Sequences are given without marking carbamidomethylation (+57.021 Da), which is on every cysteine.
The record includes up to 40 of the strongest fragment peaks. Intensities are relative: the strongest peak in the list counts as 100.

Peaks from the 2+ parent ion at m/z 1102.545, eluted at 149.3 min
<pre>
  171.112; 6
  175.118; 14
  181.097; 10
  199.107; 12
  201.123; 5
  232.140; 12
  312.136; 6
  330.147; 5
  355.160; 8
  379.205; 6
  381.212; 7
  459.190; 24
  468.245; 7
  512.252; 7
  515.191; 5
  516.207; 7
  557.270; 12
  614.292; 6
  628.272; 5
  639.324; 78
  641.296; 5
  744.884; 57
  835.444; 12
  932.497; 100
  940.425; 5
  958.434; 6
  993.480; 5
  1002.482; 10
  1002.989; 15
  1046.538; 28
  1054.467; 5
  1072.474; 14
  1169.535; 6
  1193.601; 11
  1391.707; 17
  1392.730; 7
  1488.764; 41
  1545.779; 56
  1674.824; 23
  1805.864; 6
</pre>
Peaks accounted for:
| m/z | ion |
|---|---|
| 175.118 | y1 +R |
| 232.140 | y2 +G |
| 379.205 | y3 +F |
| 639.324 | y5 +PY |
| 835.444 | y7 +PV |
| 932.497 | y8 +P |
| 1046.538 | y9 +N |
| 1193.601 | y10 +F |
| 1391.707 | y12 +PT |
| 1488.764 | y13 +P |
| 744.884 | y13++ |
| 1545.779 | y14 +G |
| 1674.824 | y15 +E |
| 1805.864 | y16 +M |
| 1002.482 | y18++ +PT |
| 201.123 | b2 +SL |
| 381.212 | b4-H2O |
| 512.252 | b5-H2O |
| 641.296 | b6-H2O |
| 171.112 | internal PT-CO |
| 181.097 | internal PT-H2O |
| 199.107 | internal PT |
| 312.136 | internal PTM-H2O |
| 330.147 | internal PTM |
| 459.190 | internal PTME |
| 516.207 | internal PTMEG |
| 557.270 | internal PPTFN |
| 1002.989 | y18++ M+1 |
Top hit: SLPTMEGPPTFNPPVPYFGR
Est. probability: 99%
Modifications: none
Elemental formula: C103H150N24O28S
Theoretical neutral mass: 2203.0772 Da
Share of listed intensity explained: 88%
Cleavages seen: 14 of 19
Protein: Galectin-4 (LGALS4, P56470)
Residues: 178-197
Residues whose order the peaks leave open: S1-L2, P3-T4, P9-T10, P14-V15, P16-Y17

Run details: The sample was prepared from Homo sapiens. Experimental condition: material: colon mucosal biopsy (sigmoid colon); clinical group: healthy; treatment: formalin-fixed paraffin-embedded; time: 30 min at room temperature before stabilization; method: label-free nanoLC-MS/MS, Q Exactive Plus, positive HCD. The fragments were produced by HCD.